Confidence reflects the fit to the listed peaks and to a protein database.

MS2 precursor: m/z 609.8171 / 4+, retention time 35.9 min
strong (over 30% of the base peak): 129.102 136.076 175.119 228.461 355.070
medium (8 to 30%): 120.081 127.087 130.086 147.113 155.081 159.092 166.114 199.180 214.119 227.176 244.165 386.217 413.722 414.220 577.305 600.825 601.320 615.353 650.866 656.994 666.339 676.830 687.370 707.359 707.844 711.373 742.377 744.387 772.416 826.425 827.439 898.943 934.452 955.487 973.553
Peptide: VNLNHEVSNEDVLTKETKPNR
Probability: 90%
Elemental formula: C102H170N32O37 | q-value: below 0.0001 | Source protein: FAST kinase domain-containing protein 2, mitochondrial (FASTKD2, Q9NYY8) | Protein's organism: Homo sapiens | Neutral mass: 2435.239 Da | Order not fixed by the main ion series: V1-N2, L3-E6, V7-S8, N9-E10, D11-L13, T14-K15, T17-K18, P19-N20
Labelled peaks:
y1	175.119
b2	214.119
y3	386.217
y15^3	577.305
y5	615.353
y11^2	650.866
b6	707.359
y6	744.387
y13^2	772.416
y8	973.553

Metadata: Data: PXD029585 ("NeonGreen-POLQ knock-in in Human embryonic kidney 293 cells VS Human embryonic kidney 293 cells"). Organism(s): Homo sapiens. The sample: strain: HEK-293T; material: nuclear extract; extract: mNeonGreen-Trap immunoprecipitation. The sample was digested using trypsin. The fragmentation method was HCD, and the measurements were made on Orbitrap Exploris 480.